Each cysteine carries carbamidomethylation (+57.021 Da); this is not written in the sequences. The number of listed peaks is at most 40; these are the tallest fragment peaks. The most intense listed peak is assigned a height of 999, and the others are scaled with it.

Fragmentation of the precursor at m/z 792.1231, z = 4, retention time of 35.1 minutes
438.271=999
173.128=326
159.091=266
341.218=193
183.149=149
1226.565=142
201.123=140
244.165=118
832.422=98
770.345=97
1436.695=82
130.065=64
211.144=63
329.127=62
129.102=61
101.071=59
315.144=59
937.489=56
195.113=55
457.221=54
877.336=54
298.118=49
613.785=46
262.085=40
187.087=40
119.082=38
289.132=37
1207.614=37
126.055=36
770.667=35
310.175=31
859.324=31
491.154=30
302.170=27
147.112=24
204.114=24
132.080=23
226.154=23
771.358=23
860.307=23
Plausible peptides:
- TVTCNDGEWQTPLPACKPQGVICDPPPK (fairly high, 90%)
Molecular formula: C136H213N37O44S3
Calculated monoisotopic mass: 3164.4729 Da
Mass error: -3.0 ppm
Organism: Salmo salar
Ion assignments: imm(Q) at 101.071 | y1-18 at 129.102 | y1 at 147.112 | imm(W) at 159.091 | a2 at 173.128 | internal-PL-28 at 183.149 | internal-PP at 195.113 | b2 at 201.123 | internal-PL at 211.144 | y2-18 at 226.154 | y2 at 244.165 | internal-TC at 262.085 | internal-CK at 289.132 | b3 at 302.170 | internal-WQ at 315.144 | internal-PAC at 329.127 | y3 at 341.218 | y4 at 438.271 | internal-PACK at 457.221 | internal-TCND at 491.154 | y15^2 at 832.422 | b8-18 at 859.324 | b8-17 at 860.307 | b8 at 877.336 | y17^2 at 937.489 | y11 at 1207.614

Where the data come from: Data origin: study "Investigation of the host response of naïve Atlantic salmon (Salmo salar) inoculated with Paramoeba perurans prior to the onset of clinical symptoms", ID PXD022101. The origin of the sample is Salmo salar. Conditions of this sample: material: blood serum. Proteins were digested with trypsin. Data were collected with HCD fragmentation on Q Exactive.